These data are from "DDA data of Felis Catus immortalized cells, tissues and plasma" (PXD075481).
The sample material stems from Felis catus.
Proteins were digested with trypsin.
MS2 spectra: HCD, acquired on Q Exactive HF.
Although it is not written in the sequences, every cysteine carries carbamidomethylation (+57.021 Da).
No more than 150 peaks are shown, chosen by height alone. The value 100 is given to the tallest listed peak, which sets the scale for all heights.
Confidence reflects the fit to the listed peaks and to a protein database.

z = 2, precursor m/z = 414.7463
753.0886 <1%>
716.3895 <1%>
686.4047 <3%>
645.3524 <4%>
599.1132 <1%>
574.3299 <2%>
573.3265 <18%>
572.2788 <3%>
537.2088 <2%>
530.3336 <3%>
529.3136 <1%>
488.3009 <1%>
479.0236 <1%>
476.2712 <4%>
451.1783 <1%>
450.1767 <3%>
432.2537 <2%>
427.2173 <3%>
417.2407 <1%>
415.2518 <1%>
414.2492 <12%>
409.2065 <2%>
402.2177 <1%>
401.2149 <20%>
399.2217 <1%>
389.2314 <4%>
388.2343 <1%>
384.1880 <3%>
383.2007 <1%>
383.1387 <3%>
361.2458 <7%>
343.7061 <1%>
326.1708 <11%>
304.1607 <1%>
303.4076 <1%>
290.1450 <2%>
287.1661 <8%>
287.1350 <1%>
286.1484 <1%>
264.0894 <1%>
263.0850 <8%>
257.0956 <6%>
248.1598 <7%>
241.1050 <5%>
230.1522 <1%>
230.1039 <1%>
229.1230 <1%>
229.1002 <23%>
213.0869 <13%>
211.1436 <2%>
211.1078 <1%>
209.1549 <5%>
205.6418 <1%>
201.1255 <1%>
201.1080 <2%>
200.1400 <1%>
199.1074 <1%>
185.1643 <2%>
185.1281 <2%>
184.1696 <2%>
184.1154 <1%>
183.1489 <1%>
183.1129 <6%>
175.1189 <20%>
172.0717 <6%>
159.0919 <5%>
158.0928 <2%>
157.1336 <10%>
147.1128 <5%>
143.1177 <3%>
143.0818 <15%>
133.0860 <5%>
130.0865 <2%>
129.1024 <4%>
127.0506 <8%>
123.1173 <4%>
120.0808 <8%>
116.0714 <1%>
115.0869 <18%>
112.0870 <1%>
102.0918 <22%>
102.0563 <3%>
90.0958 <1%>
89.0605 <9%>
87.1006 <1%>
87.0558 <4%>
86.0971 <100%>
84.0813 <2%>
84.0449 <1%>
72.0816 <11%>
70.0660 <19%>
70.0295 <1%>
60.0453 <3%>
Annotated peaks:
70.0660,imm. P
84.0813,imm. K-NH3
86.0971,imm. L/I
87.1006,imm. L/I isotope
115.0869,a2
129.1024,y1-H2O
130.0865,y1-NH3
143.0818,b2
147.1128,y1
157.1336,internal-AL-CO
183.1489,internal-LP-CO
185.1281,internal-AL
211.1436,internal-LP
213.0869,internal-PD
230.1522,y2-H2O
248.1598,y2
287.1661,y5++
326.1708,internal-LPD
343.7061,y6++
361.2458,y3
427.2173,internal-PDLT
476.2712,y4
573.3265,y5
574.3299,y5 isotope
686.4047,y6
Candidate: AALPDLTK
ID confidence: 99%
Mods: none | Molecular formula: C37H65N9O12 | Theoretical neutral mass: 827.4753 Da | Intensity explained: 49% | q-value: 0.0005 | Taxon: Felis catus | Measured neutral mass: 827.478 Da | Order not fixed by the main ion series: none